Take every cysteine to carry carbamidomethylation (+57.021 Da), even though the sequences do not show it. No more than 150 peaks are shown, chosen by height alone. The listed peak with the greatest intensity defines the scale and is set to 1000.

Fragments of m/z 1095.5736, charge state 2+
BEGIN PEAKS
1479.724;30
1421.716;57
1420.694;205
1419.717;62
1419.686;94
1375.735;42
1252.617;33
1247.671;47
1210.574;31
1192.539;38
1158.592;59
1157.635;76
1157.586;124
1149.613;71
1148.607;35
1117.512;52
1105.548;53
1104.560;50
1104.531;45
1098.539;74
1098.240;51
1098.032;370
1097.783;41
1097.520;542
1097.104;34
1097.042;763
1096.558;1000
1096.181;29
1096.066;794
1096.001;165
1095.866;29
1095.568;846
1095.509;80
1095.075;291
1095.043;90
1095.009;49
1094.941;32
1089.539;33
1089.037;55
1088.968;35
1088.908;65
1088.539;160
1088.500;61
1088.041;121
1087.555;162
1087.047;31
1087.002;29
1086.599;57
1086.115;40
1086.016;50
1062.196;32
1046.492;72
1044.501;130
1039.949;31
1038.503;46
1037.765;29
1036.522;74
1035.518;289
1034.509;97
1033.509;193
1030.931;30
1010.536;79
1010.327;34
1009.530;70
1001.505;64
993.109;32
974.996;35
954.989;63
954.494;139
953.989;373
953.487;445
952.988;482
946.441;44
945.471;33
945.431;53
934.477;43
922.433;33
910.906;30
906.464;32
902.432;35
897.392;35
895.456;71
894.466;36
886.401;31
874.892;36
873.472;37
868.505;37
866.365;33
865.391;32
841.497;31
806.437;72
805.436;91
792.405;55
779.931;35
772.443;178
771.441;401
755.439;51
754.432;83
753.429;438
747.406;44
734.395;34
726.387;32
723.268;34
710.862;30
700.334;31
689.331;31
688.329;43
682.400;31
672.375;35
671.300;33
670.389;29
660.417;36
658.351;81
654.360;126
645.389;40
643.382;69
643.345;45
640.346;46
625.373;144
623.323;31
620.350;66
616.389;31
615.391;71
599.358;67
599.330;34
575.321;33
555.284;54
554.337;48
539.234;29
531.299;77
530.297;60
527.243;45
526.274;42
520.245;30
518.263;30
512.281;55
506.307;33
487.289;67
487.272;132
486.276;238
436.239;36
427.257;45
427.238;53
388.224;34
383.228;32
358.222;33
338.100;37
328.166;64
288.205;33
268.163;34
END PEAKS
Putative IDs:
1. ATIPFLQPAFAPNASTQYPR: strong, 90%
Modified residues: none
Chemical formula: C102H152N26O28
Share of listed intensity explained: 42%
Cleavages seen: 8 of 19
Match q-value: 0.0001
Precursor neutral mass: 2189.133 Da
Matched peaks:
| m/z | ion |
|---|---|
| 1033.509 | y9 |
| 952.988 | y17(2+) |
| 1009.530 | y18(2+) |
| 383.228 | b4 |
| 530.297 | b5 |
| 643.382 | b6 |
| 771.441 | b7 |
| 1086.599 | b10 |
| 1157.635 | b11 |
| 895.456 | y16-18(2+) |
| 268.163 | b3-18 |
| 625.373 | b6-18 |
| 753.429 | b7-18 |
| 615.391 | a6 |
| 1095.568 | p(2+) |
| 654.360 | PFLQPA internal |
| 616.389 | a6 isotope |
| 754.432 | b7-18 isotope |
| 755.439 | b7-18 2nd isotope |
| 772.443 | b7 isotope |
| 953.487 | y17(2+) isotope |
| 953.989 | y17(2+) 2nd isotope |
| 954.494 | y17(2+) 3rd isotope |
| 1034.509 | y9 isotope |
| 1096.066 | p(2+) isotope |
| 1096.558 | p(2+) 2nd isotope |

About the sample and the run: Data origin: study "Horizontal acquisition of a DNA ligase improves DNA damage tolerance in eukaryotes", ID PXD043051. In terms of species, the sample is from Adineta vaga. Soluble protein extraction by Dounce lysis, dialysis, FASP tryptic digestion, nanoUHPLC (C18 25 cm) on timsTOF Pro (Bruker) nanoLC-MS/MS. Sample conditions: material: whole animal soluble protein extract. Digest: trypsin. Acquired on timsTOF Pro.